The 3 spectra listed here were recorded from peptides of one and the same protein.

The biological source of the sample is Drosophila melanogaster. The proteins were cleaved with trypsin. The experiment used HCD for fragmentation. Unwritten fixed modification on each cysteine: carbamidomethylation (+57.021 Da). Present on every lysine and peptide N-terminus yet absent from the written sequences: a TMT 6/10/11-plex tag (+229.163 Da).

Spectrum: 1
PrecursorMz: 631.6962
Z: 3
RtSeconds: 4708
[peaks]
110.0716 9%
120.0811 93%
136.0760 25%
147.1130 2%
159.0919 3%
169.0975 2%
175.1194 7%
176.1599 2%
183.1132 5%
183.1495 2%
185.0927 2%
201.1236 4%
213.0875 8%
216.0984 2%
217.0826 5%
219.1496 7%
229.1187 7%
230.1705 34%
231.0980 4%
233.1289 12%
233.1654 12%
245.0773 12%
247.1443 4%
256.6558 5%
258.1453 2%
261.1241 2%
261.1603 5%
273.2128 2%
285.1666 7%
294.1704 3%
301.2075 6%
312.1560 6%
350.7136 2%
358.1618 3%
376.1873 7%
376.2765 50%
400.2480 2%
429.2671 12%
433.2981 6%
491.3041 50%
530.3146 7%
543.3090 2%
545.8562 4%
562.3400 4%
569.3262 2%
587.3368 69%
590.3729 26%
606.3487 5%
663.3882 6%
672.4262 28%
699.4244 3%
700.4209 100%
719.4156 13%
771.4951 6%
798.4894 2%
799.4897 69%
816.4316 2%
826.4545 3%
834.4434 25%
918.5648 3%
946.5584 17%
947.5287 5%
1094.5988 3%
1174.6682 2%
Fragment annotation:
y1 +K	376.2765
y2 +D	491.3041
y3 +V	590.3729
y4 +E	719.4156
y5 +D	834.4434
y6 +L	947.5287
y7 +F	1094.5988
b1 +A	301.2075
b2 +Q	429.2671
b3 +T	530.3146
b4 +G	587.3368
b5 +I	700.4209
b6 +V	799.4897
b7 +F	946.5584
b9 +LD	1174.6682
y5-H2O	816.4316
b4-H2O	569.3262
a1	273.2128
a5	672.4262
a6	771.4951
a7	918.5648
internal LD-CO	201.1236
internal DE-CO	217.0826
internal VF-CO	219.1496
internal LD	229.1187
internal FL-CO	233.1654
internal DE	245.0773
internal VF	247.1443
internal FL	261.1603
internal LDE	358.1618
internal FLD	376.1873
immonium F	120.0811
cleaved tag	230.1705
Possible identities:
1. AQTGIVFLDEVDK (prob. 0.99)

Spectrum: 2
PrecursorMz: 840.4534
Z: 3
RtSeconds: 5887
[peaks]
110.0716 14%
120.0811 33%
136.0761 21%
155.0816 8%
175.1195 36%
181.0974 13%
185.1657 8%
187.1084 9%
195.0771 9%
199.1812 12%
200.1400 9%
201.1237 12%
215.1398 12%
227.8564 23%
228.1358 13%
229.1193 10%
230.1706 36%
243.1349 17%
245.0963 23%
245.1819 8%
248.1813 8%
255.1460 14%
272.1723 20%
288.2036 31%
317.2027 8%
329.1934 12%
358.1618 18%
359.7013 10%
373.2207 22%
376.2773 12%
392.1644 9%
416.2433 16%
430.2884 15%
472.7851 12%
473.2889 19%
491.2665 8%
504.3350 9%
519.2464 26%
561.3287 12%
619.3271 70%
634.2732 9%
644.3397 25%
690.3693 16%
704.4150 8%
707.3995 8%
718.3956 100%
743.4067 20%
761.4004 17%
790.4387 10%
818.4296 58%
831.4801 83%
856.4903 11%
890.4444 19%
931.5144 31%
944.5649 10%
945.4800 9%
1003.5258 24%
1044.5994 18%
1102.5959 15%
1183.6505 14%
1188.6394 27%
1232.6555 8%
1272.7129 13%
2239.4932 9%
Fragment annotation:
y1 +R	175.1195
y2 +I	288.2036
y6	644.3397
y7 +V	743.4067
y8 +I	856.4903
b1 +S	317.2027
b2 +I	430.2884
b3 +M	561.3287
b4 +E	690.3693
b5 +Q	818.4296
b6 +L	931.5144
b7 +L	1044.5994
b9 +LD	1272.7129
y11-CH4SO	1183.6505
a5	790.4387
internal PM(ox)F	392.1644
immonium F	120.0811
cleaved tag	230.1706
Possible identities:
1. SIMEQLLLDPM(ox)FIVPGSDIR (prob. 0.99)

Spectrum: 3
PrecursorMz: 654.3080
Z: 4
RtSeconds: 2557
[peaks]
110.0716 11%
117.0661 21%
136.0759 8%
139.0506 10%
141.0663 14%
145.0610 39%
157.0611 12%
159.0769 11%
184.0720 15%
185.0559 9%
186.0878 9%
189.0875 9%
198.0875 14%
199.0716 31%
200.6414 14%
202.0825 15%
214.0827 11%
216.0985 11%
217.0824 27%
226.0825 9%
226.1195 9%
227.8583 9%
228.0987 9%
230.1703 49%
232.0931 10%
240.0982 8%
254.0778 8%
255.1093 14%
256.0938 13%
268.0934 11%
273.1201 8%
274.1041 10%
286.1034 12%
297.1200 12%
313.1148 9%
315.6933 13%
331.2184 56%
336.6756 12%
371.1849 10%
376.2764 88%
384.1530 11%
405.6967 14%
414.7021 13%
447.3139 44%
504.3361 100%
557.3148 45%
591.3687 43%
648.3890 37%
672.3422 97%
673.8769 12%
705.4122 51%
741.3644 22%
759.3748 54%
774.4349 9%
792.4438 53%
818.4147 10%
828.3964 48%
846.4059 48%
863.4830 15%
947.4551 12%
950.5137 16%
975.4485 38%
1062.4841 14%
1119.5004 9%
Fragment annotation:
y1 +K	376.2764
y2 +A	447.3139
y3 +G	504.3361
y4 +S	591.3687
y5 +G	648.3890
y6 +G	705.4122
y7 +S	792.4438
y8 +A	863.4830
y9 +S	950.5137
b1 +T	331.2184
b3 +PE	557.3148
b4 +D	672.3422
b5 +S	759.3748
b6 +S	846.4059
b7 +E	975.4485
b8 +S	1062.4841
b9 +G	1119.5004
y5-H2O^2	315.6933
y7-H2O	774.4349
b5-H2O	741.3644
b6-H2O	828.3964
a6	818.4147
a7	947.4551
internal SG-CO	117.0661
internal AS-H2O	141.0663
internal SG	145.0610
internal AS	159.0769
internal GSG-H2O	184.0720
internal GGA	186.0878
internal SE-CO	189.0875
internal GAS-H2O	198.0875
internal SE-H2O	199.0716
internal GSG	202.0825
internal SGS-H2O	214.0827
internal GAS	216.0985
internal SE	217.0824
internal SGS	232.0931
internal ESG-H2O	256.0938
internal GGAS	273.1201
internal ESG	274.1041
cleaved tag	230.1703
Possible identities:
1. TPEDSSESGSGSEGGASASGGSGAK (prob. 0.99)

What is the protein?
Caseinolytic protease chaperone subunit, isoform C (ClpX, A0A0B4LID7).

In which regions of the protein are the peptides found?
TPEDSSESGSGSEGGASASGGSGAK (84-108), AQTGIVFLDEVDK (391-403), SIMEQLLLDPMFIVPGSDIR (601-620).

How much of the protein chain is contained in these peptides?
Coverage = 58/679 residues = 9%.